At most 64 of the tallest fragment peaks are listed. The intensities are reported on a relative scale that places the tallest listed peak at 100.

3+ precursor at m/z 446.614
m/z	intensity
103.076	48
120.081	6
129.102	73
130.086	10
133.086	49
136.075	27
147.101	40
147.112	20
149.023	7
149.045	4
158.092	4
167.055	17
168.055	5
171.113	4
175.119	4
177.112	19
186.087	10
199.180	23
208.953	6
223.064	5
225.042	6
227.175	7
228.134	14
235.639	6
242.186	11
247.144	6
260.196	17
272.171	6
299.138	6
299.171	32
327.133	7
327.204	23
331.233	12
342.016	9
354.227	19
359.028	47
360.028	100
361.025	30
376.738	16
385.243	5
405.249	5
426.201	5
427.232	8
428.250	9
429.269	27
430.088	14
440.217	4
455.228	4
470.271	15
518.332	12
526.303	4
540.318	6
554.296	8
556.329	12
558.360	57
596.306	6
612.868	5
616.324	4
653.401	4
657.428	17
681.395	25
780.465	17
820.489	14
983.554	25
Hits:
1) LLKYYVLNALK (99%)
Calculated mass: 1336.8119 Da
Intensity explained: 45%
Organism: Homo sapiens
Stretches of unproven order: L7-N8
Peak labels:
  129.102 y1-H2O
  558.360 y5
  299.171 internal LNA
  136.075 imm(Y)
  983.554 y8
  681.395 b5
  327.204 internal VLN
  199.180 a2
  147.112 y1
  657.428 y6
  260.196 y2
  780.465 b6
  820.489 y7
  331.233 y3
  518.332 b4
  556.329 y9++
  242.186 y2-H2O
  130.086 y1-NH3
  428.250 y4-NH3
  554.296 internal KYYV
  227.175 b2
  405.249 internal LKY
  612.868 y10++
  426.201 internal YYV
  653.401 a5
  455.228 internal KYY

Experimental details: Species: Homo sapiens. Conditions of this sample: strain: HEK293T; material: cells. Peptides were generated by digestion with trypsin. Ions fragmented via HCD.